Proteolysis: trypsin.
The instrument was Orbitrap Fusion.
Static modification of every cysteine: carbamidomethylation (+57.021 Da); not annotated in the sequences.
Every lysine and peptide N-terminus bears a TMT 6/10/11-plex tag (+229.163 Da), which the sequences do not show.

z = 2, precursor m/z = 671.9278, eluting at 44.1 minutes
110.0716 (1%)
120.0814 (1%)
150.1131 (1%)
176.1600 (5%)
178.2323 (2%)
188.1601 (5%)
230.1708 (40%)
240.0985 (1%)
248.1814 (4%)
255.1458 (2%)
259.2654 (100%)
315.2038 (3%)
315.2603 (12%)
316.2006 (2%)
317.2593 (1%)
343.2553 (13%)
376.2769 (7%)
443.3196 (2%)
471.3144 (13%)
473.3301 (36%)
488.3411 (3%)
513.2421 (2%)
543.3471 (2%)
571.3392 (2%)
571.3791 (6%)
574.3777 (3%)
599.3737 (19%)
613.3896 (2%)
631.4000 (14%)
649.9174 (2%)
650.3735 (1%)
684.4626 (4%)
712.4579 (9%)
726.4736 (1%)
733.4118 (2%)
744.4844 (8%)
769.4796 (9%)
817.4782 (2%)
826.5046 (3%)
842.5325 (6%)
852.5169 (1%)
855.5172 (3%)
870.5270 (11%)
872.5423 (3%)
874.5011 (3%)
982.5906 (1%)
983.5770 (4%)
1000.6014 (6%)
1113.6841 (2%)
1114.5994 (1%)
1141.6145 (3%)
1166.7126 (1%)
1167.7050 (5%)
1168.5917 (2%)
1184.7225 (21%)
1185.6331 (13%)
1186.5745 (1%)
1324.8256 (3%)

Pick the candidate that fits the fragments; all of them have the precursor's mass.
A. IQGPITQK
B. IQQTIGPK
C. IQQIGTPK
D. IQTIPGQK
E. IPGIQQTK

Choice C (IQQIGTPK).

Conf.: 0.99
Peak labels:
m/z 230.1708: cleaved tag
m/z 315.2603: a1
m/z 316.2006: y4^2+
m/z 343.2553: b1
m/z 376.2769: y1
m/z 443.3196: a2
m/z 471.3144: b2
m/z 473.3301: y2
m/z 571.3791: a3
m/z 574.3777: y3
m/z 599.3737: b3
m/z 613.3896: y4-H2O
m/z 631.4000: y4
m/z 684.4626: a4
m/z 712.4579: b4
m/z 726.4736: y5-H2O
m/z 744.4844: y5
m/z 769.4796: b5
m/z 842.5325: a6
m/z 852.5169: b6-H2O
m/z 855.5172: y6-NH3
m/z 870.5270: b6
m/z 872.5423: y6
m/z 982.5906: y7-H2O
m/z 983.5770: y7-NH3
m/z 1000.6014: y7